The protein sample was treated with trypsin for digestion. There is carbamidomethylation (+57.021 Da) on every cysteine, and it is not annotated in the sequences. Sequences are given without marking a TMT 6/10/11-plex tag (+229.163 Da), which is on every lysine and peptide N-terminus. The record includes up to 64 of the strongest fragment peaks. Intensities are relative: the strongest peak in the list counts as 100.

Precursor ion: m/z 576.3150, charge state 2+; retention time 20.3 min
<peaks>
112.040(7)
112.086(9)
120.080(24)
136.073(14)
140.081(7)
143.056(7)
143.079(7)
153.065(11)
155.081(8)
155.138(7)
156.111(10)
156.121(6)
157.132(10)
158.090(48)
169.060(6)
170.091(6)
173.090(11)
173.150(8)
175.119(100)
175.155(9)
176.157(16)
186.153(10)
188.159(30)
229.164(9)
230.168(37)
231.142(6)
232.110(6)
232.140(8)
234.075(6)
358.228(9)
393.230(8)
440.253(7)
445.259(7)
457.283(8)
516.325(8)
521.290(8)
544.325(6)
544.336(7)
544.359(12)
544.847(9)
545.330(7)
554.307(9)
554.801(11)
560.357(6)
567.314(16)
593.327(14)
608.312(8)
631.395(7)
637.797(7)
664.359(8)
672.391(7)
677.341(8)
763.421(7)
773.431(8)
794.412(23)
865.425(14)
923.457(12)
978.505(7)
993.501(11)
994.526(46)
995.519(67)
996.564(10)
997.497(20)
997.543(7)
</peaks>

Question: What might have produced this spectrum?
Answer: QSVQTFGR (prob. 0.90)

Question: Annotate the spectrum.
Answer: y1 (175.12) | y1-NH3 (158.09) | intact tag (230.17) | imm F (120.08) | y7 (794.41) | precursor-H2O++ (567.31) | b1 (358.23) | imm R-NH3 (112.09) | b5 (773.43) | y2 (232.14) | y5 (608.31) | b2 (445.26) | b4 (672.39) | b3 (544.33)

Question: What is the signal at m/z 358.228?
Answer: At m/z 358.228 the ion is b1, which denotes the first residue (Q), charge 1+.